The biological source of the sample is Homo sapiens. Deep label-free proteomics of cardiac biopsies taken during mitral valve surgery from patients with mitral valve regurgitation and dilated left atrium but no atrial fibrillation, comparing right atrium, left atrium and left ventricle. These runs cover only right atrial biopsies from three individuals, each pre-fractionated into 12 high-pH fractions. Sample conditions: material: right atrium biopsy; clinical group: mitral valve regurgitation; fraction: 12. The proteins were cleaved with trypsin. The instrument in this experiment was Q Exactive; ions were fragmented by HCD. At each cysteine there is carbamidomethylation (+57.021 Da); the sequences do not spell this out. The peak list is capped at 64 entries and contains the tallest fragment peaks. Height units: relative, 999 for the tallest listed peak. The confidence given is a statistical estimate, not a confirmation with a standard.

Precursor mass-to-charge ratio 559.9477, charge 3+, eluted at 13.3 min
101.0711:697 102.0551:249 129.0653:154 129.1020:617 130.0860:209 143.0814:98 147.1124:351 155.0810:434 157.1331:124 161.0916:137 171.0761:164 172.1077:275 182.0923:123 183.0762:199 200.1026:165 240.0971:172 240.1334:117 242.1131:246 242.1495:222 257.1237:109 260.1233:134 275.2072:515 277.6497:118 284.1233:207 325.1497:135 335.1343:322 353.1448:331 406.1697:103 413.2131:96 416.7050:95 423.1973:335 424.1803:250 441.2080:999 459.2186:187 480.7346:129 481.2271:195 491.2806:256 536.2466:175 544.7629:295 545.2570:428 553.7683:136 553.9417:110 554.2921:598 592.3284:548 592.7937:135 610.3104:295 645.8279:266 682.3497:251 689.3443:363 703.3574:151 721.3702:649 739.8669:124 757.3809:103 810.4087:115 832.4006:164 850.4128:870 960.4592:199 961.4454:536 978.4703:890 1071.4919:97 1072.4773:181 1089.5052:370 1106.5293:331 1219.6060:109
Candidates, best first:
  QATSALQQEETSEKK (0.99)
PTMs: none
Molecular formula: C68H116N20O29
Calculated monoisotopic mass: 1676.8217 Da
Matched intensity: 79%
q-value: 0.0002
Protein match: Myomesin-1 (MYOM1, P52179)
Protein positions: 225-239
Protein's organism: Homo sapiens
Observed mass: 1676.821 Da
Order taken from the database: Q1-A2, S12-E13
Identified fragments: {"a1+": 101.0711, "immonium E": 102.0551, "y1-H2O+": 129.1020, "y1-NH3+": 130.0860, "y1+": 147.1124, "a2+": 172.1077, "b2-H2O+": 182.0923, "b2-NH3+": 183.0762, "b2+": 200.1026, "internal ATS-H2O": 242.1131, "internal LQ": 242.1495, "internal QQ": 257.1237, "internal ATS": 260.1233, "y2+": 275.2072, "b3-NH3+": 284.1233, "y7-H2O++": 416.7050, "b5-H2O+": 441.2080, "b5+": 459.2186, "y8-H2O++": 480.7346, "y8-NH3++": 481.2271, "y4+": 491.2806, "y9-H2O++": 544.7629, "y9-NH3++": 545.2570, "y9++": 553.7683, "precursor-H2O+++": 553.9417, "b6-H2O+": 554.2921, "y5+": 592.3284, "y10++": 610.3104, "y11++": 645.8279, "b7-H2O+": 682.3497, "y12++": 689.3443, "y6-H2O+": 703.3574, "y6+": 721.3702, "y13++": 739.8669, "b8-H2O+": 810.4087, "y7-H2O+": 832.4006, "y7+": 850.4128, "y8-H2O+": 960.4592, "y8-NH3+": 961.4454, "y8+": 978.4703, "y9-NH3+": 1089.5052, "y9+": 1106.5293, "y10+": 1219.6060}